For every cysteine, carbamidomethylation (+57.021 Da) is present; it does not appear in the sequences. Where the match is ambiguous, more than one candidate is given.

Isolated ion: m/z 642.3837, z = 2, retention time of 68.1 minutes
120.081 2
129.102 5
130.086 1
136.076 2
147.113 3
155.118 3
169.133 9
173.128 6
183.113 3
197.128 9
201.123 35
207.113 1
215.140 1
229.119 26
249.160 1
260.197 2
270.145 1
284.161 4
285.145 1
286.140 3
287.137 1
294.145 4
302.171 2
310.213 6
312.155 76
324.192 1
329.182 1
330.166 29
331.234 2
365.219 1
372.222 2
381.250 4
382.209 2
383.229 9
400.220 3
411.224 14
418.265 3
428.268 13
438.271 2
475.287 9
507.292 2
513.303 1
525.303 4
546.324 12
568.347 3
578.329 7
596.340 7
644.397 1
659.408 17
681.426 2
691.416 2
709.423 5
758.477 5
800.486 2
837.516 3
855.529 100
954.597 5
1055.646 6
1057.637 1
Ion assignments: 147.113: y1 +K, 260.197: y2 +L, 331.234: y3 +A, 418.265: y4 +S, 475.287: y5 +G, 546.324: y6 +A, 659.408: y7 +L, 758.477: y8 +V, 855.529: y9 +P, 428.268: y9++, 954.597: y10 +V, 1055.646: y11 +T, 229.119: b2 +DL, 330.166: b3 +T, 129.102: y1-H2O, 130.086: y1-NH3, 837.516: y9-H2O, 312.155: b3-H2O, 411.224: b4-H2O, 201.123: a2, 302.171: a3, 169.133: internal VP-CO, 197.128: internal VP, 215.140: internal LT, 287.137: internal AGSA, 310.213: internal PVL, 329.182: internal LAGS, 381.250: internal PVLA, 438.271: internal PVLAG, 525.303: internal PVLAGS
Possible sequences:
#1 DLTVPVLAGSALK, very strong, 99%
Molecular formula: C58H102N14O18
Calculated mass: 1282.7497 Da
Matched intensity: 83%
Bonds covered: 11 of 12
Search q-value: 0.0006
Measured neutral mass: 1282.753 Da
Residues whose order the peaks leave open: D1-L2

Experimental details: The digestion used trypsin. Instrument used: Orbitrap Exploris 480. Fragmentation used: HCD.